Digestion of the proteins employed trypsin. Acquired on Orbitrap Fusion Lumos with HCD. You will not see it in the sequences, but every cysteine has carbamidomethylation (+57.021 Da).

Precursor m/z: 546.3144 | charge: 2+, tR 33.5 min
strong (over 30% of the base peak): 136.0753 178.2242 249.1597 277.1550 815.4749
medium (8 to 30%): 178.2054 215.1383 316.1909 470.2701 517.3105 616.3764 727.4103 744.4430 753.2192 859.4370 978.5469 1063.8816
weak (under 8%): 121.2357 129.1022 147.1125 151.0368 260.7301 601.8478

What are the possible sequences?
LYAQVK(gg)QK
Est. probability: 99%

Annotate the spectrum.
  129.1022 y1-H2O
  136.0753 immonium Y
  147.1125 y1
  249.1597 a2
  277.1550 b2
  470.2701 internal-QVK(gg)
  517.3105 y3
  616.3764 y4
  727.4103 y5-NH3
  744.4430 y5
  815.4749 y6
  978.5469 y7